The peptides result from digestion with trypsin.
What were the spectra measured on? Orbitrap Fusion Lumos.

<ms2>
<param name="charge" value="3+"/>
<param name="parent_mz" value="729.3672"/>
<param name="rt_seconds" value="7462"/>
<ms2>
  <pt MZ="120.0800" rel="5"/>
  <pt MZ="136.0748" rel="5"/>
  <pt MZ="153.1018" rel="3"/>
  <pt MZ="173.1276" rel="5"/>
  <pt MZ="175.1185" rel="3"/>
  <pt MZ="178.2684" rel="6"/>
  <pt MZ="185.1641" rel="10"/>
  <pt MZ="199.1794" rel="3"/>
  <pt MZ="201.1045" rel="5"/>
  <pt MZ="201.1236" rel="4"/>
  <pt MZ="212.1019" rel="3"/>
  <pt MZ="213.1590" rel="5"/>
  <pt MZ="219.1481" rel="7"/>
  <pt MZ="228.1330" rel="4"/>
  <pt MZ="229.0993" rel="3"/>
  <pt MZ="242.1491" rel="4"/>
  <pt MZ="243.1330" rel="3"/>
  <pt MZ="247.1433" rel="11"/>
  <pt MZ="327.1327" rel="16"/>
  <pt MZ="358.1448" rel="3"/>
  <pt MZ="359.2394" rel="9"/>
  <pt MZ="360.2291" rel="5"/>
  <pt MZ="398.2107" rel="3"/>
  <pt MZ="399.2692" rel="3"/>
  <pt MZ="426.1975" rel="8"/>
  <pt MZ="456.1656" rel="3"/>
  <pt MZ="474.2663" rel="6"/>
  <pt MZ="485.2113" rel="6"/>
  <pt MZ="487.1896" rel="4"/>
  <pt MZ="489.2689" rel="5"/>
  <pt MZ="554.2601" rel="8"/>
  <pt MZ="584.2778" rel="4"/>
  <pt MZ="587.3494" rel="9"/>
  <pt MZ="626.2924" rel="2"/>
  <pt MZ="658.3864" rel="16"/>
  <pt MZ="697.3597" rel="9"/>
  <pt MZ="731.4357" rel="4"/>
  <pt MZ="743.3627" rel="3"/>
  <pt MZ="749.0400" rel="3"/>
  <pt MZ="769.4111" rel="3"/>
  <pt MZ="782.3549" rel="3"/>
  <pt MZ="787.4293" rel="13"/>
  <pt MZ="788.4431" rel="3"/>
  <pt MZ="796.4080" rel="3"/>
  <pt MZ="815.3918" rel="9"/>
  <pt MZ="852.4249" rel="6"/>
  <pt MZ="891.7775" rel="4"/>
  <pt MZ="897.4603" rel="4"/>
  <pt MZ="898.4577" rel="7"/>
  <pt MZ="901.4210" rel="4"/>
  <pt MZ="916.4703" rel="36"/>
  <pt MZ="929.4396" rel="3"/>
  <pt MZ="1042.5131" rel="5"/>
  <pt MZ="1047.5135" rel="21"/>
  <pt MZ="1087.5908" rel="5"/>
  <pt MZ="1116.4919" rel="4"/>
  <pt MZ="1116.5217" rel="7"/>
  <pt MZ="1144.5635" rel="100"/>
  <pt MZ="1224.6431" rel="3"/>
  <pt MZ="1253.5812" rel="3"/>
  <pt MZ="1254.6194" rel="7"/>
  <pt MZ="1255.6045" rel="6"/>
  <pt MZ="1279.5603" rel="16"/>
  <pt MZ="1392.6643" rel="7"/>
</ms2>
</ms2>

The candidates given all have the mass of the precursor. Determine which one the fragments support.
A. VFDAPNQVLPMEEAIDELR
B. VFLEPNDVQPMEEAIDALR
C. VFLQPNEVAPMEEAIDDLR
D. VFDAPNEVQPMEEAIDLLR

B; VFLEPNDVQPMEEAIDALR. Matched b and y ions: 2 for A, 14 for B, 3 for C and 2 for D.

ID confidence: secure
Labelled peaks: 120.08 -> imm(F), 175.12 -> y1, 201.10 -> internal PM-CO, 212.10 -> internal PN, 219.15 -> a2, 228.13 -> internal VQ, 229.10 -> internal PM, 243.13 -> internal LE, 247.14 -> b2, 358.14 -> internal PME, 359.24 -> y3, 360.23 -> b3, 426.20 -> internal PNDV, 474.27 -> y4, 489.27 -> b4, 587.35 -> y5, 658.39 -> y6, 769.41 -> y7-H2O, 787.43 -> y7, 815.39 -> b7, 898.46 -> y8-H2O, 916.47 -> y8, 1042.51 -> b9, 1047.51 -> y9, 1144.56 -> y10, 1253.58 -> b11-NH3, 1254.62 -> y11-H2O, 1255.60 -> y11-NH3